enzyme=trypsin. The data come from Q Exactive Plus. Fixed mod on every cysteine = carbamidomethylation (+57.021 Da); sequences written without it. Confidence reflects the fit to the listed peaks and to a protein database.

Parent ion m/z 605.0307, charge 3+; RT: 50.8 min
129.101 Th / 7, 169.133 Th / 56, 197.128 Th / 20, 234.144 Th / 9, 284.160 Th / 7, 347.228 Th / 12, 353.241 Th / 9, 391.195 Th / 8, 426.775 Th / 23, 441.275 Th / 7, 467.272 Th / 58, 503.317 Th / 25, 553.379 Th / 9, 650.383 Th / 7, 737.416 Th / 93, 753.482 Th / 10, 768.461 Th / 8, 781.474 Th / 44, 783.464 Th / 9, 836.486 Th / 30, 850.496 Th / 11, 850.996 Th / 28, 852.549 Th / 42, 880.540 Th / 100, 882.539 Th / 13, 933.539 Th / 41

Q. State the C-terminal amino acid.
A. Lysine (K).

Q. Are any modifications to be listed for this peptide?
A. No, none to report.

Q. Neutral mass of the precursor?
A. Computed: 1812.070 Da. Method: (m/z − 1.00728) × 3.

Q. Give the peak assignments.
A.
234.14	y_2
347.23	y_3
503.32	y_5
650.38	y_6
737.42	y_7
836.49	y_8
933.54	y_9
467.27	y_9++
850.50	y_16++
553.38	b_5
781.47	b_7
880.54	b_8
129.10	y_1-H2O
753.48	a_7
852.55	a_8
169.13	int VP-CO
197.13	int VP
284.16	int PVS
391.20	int VSFG

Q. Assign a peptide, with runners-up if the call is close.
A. LGLLRPMVPVSFGVISK
Confidence in the match: 99%

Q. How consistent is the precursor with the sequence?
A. Against the calculated m/z of 605.0305, the error is +0.4 ppm.